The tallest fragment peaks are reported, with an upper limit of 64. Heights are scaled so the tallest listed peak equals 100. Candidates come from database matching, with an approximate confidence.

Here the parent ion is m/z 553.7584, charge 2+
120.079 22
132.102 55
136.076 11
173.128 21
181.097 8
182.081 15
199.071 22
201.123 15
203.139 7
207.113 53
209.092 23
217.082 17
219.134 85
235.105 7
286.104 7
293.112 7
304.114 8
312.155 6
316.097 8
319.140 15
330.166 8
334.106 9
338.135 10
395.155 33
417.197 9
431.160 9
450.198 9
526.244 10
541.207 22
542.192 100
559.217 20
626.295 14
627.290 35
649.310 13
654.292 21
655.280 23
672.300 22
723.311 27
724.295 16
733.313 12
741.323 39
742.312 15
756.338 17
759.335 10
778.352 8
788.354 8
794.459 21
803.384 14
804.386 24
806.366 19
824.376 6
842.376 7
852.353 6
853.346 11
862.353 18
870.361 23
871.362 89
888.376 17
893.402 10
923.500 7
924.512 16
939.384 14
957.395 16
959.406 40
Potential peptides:
#1 QPEGM[+15.9949]ISESL, high, 99%
Modified residues: oxidation on M5
Formula: C45H75N11O19S
Matched intensity: 50%
Backbone bonds with an ion: 5 of 9
Source protein: Double-stranded RNA-specific adenosine deaminase (ADAR, P55265)
Residues: 693-702
Order taken from the database: Q1-M5
Labelled peaks: 132.102 -> y1, 199.071 -> int SE-H2O, 201.123 -> y2-H2O, 209.092 -> b2-NH3, 217.082 -> int SE, 219.134 -> y2, 286.104 -> int SES-H2O, 304.114 -> int SES, 316.097 -> int EGM[+15.9949]-H2O, 330.166 -> y3-H2O, 334.106 -> int EGM[+15.9949], 338.135 -> b3-NH3, 395.155 -> b4-NH3, 417.197 -> y4-H2O, 431.160 -> int PEGM[+15.9949], 541.207 -> b5-H2O, 542.192 -> b5-NH3, 559.217 -> b5, 654.292 -> b6-H2O, 655.280 -> b6-NH3, 672.300 -> b6, 741.323 -> b7-H2O, 742.312 -> b7-NH3, 759.335 -> b7, 824.376 -> b8-CH4SO, 870.361 -> b8-H2O, 888.376 -> b8, 957.395 -> b9-H2O
Apparently also in the isolation window: SFDETCTRF (2+), giving 235.105 -> b2, 526.244 -> y4, 627.290 -> y5, 756.338 -> y6, 871.362 -> y7

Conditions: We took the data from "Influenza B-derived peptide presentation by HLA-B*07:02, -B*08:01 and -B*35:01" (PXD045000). Taxon: Homo sapiens. Digestion enzyme: none used. The instrument in this experiment was Q Exactive.